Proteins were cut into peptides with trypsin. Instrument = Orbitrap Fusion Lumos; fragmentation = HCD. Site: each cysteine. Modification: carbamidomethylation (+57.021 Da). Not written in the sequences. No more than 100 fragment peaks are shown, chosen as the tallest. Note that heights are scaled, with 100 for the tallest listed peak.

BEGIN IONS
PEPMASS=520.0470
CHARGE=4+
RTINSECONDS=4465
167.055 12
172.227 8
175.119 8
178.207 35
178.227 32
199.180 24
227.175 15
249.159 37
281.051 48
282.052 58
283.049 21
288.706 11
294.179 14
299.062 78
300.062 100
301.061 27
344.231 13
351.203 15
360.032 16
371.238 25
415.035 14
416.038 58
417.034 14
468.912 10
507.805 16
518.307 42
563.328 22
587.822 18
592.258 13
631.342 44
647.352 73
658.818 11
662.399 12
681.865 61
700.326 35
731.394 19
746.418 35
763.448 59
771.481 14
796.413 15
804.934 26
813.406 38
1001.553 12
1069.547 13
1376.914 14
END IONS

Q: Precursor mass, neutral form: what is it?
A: A neutral mass of 2076.159 Da follows from (m/z − 1.00728) × 4.

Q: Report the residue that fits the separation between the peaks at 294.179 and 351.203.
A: The gap amounts to 57.024; the matching residue is glycine (G) at residue mass 57.021.

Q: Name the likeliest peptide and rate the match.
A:
1) LLK[GG]FVTSCSRPPLLGFK 99%

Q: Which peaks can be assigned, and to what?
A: 294.179 is y2, 351.203 is y3, 771.481 is y7, 507.805 is y9++, 587.822 is y10++, 631.342 is y11++, 681.865 is y12++, 731.394 is y13++, 804.934 is y14++, 227.175 is b2, 796.413 is y14-NH3++, 199.180 is a2